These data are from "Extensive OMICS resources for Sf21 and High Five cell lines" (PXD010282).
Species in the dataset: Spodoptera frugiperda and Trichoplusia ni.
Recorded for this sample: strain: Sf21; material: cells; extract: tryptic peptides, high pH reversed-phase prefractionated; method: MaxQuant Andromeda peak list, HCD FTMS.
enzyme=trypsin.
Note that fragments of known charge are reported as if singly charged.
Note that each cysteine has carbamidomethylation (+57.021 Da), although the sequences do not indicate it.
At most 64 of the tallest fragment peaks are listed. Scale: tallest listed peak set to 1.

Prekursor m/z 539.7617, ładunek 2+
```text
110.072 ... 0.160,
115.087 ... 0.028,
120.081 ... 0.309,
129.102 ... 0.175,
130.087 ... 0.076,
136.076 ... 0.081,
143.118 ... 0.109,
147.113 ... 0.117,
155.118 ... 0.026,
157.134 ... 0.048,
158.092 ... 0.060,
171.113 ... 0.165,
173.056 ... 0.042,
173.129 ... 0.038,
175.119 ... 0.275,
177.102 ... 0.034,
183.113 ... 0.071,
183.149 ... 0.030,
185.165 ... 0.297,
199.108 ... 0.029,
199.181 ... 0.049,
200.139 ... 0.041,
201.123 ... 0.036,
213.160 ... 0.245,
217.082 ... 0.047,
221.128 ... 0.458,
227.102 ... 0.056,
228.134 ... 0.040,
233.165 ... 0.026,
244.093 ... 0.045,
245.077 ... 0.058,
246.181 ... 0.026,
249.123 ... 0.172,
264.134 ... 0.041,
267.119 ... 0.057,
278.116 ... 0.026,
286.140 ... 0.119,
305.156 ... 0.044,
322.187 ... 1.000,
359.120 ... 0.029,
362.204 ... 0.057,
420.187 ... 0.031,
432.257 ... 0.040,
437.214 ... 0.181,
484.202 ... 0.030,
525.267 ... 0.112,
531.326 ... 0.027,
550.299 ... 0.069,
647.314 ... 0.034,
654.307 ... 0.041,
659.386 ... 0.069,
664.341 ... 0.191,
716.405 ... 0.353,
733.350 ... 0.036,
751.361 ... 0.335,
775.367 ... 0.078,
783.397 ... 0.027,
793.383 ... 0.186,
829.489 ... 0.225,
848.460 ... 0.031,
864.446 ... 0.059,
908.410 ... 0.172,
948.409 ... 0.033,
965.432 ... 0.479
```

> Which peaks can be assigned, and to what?
175.12 y1; 322.19 y2; 437.21 y3; 550.30 y4; 664.34 y5; 793.38 y6; 908.41 y7; 965.43 y8; 171.11 b2; 286.14 b3; 158.09 y1-NH3; 420.19 y3-NH3; 647.31 y5-NH3; 775.37 y6-H2O; 948.41 y8-NH3; 143.12 a2; 173.06 int. GD; 200.14 int. NI-CO; 217.08 int. DE-CO; 228.13 int. NI; 244.09 int. EN; 245.08 int. DE; 359.12 int. DEN; 120.08 F immonium

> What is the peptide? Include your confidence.
* LGDENIDFR [firm, 99%]

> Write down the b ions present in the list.
b2 and b3.